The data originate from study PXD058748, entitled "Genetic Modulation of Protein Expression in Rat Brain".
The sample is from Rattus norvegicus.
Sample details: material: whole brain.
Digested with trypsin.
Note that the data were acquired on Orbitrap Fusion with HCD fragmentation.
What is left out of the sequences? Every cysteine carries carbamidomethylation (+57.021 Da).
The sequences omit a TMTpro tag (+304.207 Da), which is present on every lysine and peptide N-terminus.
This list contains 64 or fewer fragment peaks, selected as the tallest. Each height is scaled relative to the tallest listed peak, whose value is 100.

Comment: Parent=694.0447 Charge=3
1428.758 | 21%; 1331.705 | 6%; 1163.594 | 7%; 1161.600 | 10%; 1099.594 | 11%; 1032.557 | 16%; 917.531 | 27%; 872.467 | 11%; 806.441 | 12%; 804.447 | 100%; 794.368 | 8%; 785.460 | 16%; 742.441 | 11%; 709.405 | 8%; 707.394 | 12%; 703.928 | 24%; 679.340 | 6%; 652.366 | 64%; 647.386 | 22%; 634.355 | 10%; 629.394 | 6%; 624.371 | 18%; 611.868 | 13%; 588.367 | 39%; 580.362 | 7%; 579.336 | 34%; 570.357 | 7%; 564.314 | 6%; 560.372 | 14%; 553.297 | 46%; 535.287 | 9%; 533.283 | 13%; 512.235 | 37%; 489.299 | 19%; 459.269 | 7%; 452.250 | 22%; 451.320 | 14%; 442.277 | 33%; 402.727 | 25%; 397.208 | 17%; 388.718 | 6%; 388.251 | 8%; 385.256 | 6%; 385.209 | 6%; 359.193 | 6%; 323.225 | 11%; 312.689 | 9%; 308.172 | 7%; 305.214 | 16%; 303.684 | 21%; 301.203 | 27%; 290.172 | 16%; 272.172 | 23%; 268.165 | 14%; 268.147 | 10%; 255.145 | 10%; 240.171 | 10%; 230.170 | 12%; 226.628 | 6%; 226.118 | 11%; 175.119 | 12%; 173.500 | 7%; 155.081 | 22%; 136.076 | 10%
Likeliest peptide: M(+15.99)TVPGLEDLPQHGLPR
Reliability: almost certain, 99%
Alternatives: -
PTMs: oxidation on M1
Theoretical neutral mass: 2079.1108 Da
Mass error: +0.7 ppm
Matched intensity: 71%
Cleavages seen: 15 of 15
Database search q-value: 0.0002
Protein: Fatty acid synthase (Fasn, P12785)
Organism: Rattus norvegicus
Observed mass: 2079.112 Da
Assigned peaks: int PG 155.081 | y1+ 175.119 | int PQ 226.118 | y2-NH3+ 255.145 | int PGL 268.165 | y2+ 272.172 | y5++ 290.172 | cleaved tag 305.214 | int HGL 308.172 | y3+ 385.256 | int PGLE 397.208 | y7++ 402.727 | y4+ 442.277 | b1+ 452.250 | y8++ 459.269 | b2-CH4SO+ 489.299 | int PGLED 512.235 | int PQHGL 533.283 | b2-H2O+ 535.287 | b2+ 553.297 | y5+ 579.336 | b3-CH4SO+ 588.367 | a3+ 624.371 | b3-H2O+ 634.355 | b3+ 652.366 | y6+ 707.394 | b5-CH4SO+ 742.441 | y7+ 804.447 | b5+ 806.441 | y8+ 917.531 | y9+ 1032.557 | b8-CH4SO+ 1099.594 | y10+ 1161.600 | b8+ 1163.594 | y12+ 1331.705 | y13+ 1428.758